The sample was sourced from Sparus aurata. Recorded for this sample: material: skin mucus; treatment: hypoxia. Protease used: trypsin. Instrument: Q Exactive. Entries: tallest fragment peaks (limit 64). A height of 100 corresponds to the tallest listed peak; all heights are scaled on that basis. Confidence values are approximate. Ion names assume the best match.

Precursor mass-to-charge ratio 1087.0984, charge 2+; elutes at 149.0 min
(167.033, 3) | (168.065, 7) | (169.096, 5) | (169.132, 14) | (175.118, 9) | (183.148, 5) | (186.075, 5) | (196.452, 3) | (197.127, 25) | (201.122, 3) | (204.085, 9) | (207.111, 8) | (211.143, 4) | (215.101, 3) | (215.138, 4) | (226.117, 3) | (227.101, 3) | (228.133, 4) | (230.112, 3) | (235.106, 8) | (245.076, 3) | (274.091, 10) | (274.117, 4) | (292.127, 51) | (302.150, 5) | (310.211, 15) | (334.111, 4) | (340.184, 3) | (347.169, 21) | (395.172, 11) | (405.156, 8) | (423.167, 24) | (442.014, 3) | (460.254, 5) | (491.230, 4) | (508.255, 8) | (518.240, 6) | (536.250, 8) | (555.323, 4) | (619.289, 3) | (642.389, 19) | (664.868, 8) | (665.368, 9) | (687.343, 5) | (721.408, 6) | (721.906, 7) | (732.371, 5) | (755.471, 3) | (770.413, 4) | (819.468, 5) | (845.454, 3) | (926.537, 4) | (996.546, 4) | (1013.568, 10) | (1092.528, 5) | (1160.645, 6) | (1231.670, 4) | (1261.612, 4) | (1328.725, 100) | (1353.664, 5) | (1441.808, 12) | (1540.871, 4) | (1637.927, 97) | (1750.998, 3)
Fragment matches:
y(13): 1328.73
y(16): 1637.93
b(3): 292.13
int(PV): 197.13
b(4): 423.17
y(6): 642.39
int(IPV): 310.21
int(PV-CO): 169.13
y(14): 1441.81
a(4): 395.17
y(10): 1013.57
y(1): 175.12
y(13)++ 13C: 665.37
b(5): 536.25
b(2): 235.11
a(5): 508.26
a(2): 207.11
b(4)-H2O: 405.16
y(13)++: 664.87
y(14)++ 13C: 721.91
b(5)-H2O: 518.24
y(14)++: 721.41
y(11): 1160.65
b(7): 732.37
int(IP-CO): 183.15
int(PA): 169.10
y(16)++: 819.47
int(GMI): 302.15
y(12): 1231.67
int(NI): 228.13
int(IP): 211.14
b(3)-H2O: 274.12
y(9): 926.54
y(15): 1540.87
y(10)-NH3: 996.55
y(7): 755.47
b(8): 845.45
y(17): 1751.00
Rank 1: SFGMIPVLPAFSGNIPSGILR - very high
Mods: none
Molecular formula: C101H161N25O26S
Bonds covered: 14 of 20
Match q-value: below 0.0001
Source protein: N-acetyl-alpha-glucosaminidase (NAGLU, A0A671V3V6)
Taxon: Sparus aurata
Precursor neutral mass: 2172.182 Da
Stretches of unproven order: S1-F2, G13-N14, P16-L20